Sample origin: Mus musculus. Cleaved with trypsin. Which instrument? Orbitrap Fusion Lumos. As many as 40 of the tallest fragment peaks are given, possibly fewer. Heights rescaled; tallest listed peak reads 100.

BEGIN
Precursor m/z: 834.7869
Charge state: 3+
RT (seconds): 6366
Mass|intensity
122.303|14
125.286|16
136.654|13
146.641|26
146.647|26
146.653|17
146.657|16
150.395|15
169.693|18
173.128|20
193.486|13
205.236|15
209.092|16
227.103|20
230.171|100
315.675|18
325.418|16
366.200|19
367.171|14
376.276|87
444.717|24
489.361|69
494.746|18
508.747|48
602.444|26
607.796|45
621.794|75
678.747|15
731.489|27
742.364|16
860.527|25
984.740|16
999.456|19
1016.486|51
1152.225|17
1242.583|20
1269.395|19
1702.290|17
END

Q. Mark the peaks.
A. 376.28 -> y1, 489.36 -> y2, 602.44 -> y3, 731.49 -> y4, 860.53 -> y5, 315.68 -> b3++, 444.72 -> b5++, 1016.49 -> b6, 508.75 -> b6++, 1242.58 -> b8, 621.79 -> b8++, 742.36 -> b4-NH3, 999.46 -> b6-NH3, 209.09 -> internal PE-H2O, 227.10 -> internal PE, 230.17 -> whole tag

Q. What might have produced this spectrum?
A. (+229.16)-ERDEEQPELSTVEELIK(+229.16) 99%

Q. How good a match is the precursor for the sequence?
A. Calculation gives m/z 834.7828, hence an error of +4.9 ppm.

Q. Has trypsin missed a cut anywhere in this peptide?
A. It contains 1, located after R2.